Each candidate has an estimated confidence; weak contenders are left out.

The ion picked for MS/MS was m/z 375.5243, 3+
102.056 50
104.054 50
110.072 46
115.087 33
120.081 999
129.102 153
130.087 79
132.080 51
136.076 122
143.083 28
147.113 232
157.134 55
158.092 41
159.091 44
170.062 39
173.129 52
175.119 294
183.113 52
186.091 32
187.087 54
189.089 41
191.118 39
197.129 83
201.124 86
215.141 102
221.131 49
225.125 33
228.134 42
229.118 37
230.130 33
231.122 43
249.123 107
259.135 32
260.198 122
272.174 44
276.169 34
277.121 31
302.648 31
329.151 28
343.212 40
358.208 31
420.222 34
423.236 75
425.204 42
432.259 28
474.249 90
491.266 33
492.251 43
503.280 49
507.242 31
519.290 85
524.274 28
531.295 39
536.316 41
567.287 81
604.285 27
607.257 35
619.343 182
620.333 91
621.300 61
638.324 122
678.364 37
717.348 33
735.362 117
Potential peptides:
* FELDTSERK (0.99)
Molecular formula: C48H77N13O18; Explained intensity: 40%; Backbone bonds with an ion: 6 of 8; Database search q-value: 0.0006; Precursor neutral mass: 1123.551 Da; Stretches of unproven order: F1-E2, E7-R8
Fragment annotation: 147.113 = y1+, 432.259 = y3+, 519.290 = y4+, 620.333 = y5+, 735.362 = y6+, 277.121 = b2+, 129.102 = y1-H2O+, 130.087 = y1-NH3+, 717.348 = y6-H2O+, 249.123 = a2+, 102.056 = imm(E), 120.081 = imm(F)

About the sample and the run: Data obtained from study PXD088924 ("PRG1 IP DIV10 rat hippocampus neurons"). This sample is of Rattus norvegicus origin. Conditions of this sample: material: primary hippocampal neurons, immunoprecipitate; time: 10 days in vitro. Protease used: trypsin. The instrument was Q Exactive HF-X. Peaks come from MaxQuant's processed lists, in which most multiply charged fragments are given as 1+.